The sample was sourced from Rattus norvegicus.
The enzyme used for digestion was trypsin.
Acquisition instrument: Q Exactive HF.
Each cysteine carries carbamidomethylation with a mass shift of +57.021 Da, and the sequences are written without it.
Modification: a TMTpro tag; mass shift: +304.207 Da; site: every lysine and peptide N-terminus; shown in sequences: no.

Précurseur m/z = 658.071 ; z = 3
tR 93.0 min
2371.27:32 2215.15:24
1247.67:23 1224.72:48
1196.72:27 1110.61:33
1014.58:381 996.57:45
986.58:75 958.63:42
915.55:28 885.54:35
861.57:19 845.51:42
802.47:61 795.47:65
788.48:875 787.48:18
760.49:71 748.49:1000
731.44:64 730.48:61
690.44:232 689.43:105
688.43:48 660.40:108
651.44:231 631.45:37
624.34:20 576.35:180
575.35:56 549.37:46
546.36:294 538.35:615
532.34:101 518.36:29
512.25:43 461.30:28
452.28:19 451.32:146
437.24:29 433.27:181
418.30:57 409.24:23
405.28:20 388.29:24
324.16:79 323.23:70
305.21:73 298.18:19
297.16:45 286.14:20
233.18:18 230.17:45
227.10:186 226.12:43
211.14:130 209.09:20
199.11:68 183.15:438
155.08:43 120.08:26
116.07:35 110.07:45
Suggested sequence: QLLEPEPIPLSK
Confidence in the match: very strong, 99%
Modifications: only the fixed ones
Theoretical neutral mass: 1971.1902 Da
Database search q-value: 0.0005
Protein: Oxysterol-binding protein (Osbpl6, A6HMH4)
Protein positions: 54-65
Species: Rattus norvegicus
Peak identities: PI-CO internal at 183.15, EP-CO internal at 199.11, EP-H2O internal at 209.09, PI internal at 211.14, EP internal at 227.10, PLS internal at 298.18, intact tag at 305.21, PEP internal at 324.16, a1 at 405.28, b1 at 433.27, PEPI internal at 437.24, y1 at 451.32, a2 at 518.36, y2 at 538.35, b2 at 546.36, a3 at 631.45, y3 at 651.44, y4-H2O at 730.48, y4 at 748.49, a4 at 760.49, b4 at 788.48, y5 at 861.57, b5 at 885.54, y6 at 958.63, a6 at 986.58, b6-H2O at 996.57, b6 at 1014.58, a8 at 1196.72, b8 at 1224.72